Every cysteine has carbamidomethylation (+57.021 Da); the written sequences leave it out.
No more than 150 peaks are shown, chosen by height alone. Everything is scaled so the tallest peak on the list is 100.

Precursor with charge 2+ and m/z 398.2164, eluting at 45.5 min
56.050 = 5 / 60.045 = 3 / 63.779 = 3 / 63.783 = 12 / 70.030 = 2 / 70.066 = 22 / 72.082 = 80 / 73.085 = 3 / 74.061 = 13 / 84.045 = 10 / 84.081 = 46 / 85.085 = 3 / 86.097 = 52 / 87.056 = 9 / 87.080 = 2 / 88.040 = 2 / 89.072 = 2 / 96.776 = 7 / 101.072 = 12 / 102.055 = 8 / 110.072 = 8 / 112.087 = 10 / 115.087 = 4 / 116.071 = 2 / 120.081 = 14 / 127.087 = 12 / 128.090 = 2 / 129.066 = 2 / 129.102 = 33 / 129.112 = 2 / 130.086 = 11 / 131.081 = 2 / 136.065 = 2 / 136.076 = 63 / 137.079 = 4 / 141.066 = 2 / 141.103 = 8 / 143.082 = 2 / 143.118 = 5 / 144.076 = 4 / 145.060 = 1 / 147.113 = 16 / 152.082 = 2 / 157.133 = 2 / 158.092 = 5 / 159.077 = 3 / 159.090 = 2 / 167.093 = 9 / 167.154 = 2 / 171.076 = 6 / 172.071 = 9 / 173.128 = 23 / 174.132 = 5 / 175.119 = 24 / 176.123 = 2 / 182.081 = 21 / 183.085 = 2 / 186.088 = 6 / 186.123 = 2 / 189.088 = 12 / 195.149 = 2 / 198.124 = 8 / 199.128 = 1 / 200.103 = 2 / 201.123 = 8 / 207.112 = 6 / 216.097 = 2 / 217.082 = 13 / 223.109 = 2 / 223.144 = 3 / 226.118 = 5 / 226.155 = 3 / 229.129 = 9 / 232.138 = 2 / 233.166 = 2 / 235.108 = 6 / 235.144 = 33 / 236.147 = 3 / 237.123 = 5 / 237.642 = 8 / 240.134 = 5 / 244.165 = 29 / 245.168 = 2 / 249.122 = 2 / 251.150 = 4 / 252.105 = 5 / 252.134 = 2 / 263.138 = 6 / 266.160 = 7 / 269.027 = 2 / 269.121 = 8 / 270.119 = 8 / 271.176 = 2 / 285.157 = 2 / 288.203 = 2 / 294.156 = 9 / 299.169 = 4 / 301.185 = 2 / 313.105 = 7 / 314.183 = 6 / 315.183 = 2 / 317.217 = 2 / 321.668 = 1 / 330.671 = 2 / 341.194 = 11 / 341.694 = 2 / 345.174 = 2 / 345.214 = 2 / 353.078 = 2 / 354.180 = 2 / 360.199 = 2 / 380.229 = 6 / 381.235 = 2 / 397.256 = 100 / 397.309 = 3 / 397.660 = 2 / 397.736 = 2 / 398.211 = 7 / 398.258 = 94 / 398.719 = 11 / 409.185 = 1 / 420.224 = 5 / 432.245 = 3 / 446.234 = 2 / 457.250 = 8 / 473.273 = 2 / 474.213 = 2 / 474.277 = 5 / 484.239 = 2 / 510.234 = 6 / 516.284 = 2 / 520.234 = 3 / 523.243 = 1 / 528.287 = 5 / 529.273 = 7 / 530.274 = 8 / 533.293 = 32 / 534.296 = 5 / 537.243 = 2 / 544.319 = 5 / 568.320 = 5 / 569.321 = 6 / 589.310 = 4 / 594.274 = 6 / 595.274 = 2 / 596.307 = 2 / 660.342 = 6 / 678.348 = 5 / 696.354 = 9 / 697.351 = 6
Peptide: VYTSTPK
Estimated confidence: confident
Lower-ranked matches: -
Mods: none
Chemical formula: C36H58N8O12
Error: +1.0 ppm
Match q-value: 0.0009
Neutral mass: 794.418 Da
Interpreted peaks: [(72.082, "immonium V"), (136.076, "immonium Y"), (84.081, "immonium K-NH3"), (129.102, "y1-H2O"), (235.144, "a2"), (533.293, "y5"), (244.165, "y2"), (70.066, "immonium P"), (147.113, "y1"), (74.061, "immonium T"), (130.086, "y1-NH3"), (696.354, "y6"), (263.138, "b2"), (678.348, "y6-H2O"), (534.296, "y5+i"), (137.079, "immonium Y+i"), (432.245, "y4"), (85.085, "immonium K-NH3+i"), (226.155, "y2-H2O"), (60.045, "immonium S"), (73.085, "immonium V+i"), (236.147, "a2+i"), (245.168, "y2+i"), (345.214, "y3")]

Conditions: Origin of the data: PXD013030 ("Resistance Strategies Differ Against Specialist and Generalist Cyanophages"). The peptides come from proteins digested with trypsin. MS instrument: Q Exactive | fragmentation: HCD.